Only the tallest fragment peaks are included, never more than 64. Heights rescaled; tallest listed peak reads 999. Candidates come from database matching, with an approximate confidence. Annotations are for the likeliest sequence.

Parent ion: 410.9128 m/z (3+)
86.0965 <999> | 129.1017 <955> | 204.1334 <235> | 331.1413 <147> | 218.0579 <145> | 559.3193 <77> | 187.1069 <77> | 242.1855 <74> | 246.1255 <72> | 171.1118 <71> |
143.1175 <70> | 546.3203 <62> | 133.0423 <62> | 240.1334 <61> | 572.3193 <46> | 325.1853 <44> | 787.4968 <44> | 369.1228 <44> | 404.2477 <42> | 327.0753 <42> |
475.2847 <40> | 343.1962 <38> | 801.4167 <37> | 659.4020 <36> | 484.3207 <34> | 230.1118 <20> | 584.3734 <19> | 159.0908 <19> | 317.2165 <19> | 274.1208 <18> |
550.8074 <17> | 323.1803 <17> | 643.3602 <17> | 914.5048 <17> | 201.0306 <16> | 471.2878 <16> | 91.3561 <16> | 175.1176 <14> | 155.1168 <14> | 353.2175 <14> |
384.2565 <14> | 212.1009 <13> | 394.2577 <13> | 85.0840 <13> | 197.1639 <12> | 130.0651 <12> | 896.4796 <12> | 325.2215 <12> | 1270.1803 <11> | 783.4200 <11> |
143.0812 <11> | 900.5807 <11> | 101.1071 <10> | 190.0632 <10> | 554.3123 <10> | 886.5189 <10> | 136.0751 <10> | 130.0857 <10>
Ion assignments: 204.1334 (y(2) +KG), 317.2165 (y(3) +L), 404.2477 (y(4) +S), 475.2847 (y(5) +A), 546.3203 (y(6) +A), 659.4020 (y(7) +I), 787.4968 (y(8) +K), 900.5807 (y(9) +I), 559.3193 (y(11)^2 +GC[Carbamidomethyl]), 171.1118 (b(2) +LG), 331.1413 (b(3) +C[Carbamidomethyl]), 572.3193 (b(5) +IK), 914.5048 (b(9)), 187.1069 (y(2)-NH3), 550.8074 (y(11)-NH3^2), 554.3123 (b(5)-H2O), 143.1175 (a(2)), 143.0812 (int AA), 190.0632 (int GC[Carbamidomethyl]-CO), 212.1009 (int AAS-H2O), 218.0579 (int GC[Carbamidomethyl]), 230.1118 (int AAS), 242.1855 (int IK), 246.1255 (int C[Carbamidomethyl]I-CO), 274.1208 (int C[Carbamidomethyl]I), 343.1962 (int IAAS), 384.2565 (int KIAA), 86.0965 (imm L/I), 101.1071 (imm K), 133.0423 (imm C(cam))
First choice: LGC[Carbamidomethyl]IKIAASLKG, confident
Modifications: carbamidomethylation on C3 | Error: -0.0 ppm | Explained intensity: 62% | Backbone bonds with an ion: 10 of 11 | Protein: Ganglioside GM2 activator (GM2A, P17900) | Protein positions: 181-192

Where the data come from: The analysed material came from Homo sapiens. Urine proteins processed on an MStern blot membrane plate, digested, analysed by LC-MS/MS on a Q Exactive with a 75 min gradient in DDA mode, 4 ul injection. The sample: material: urine; method: MStern blot, Q Exactive, 75 min gradient, DDA. The data were collected using HCD fragmentation.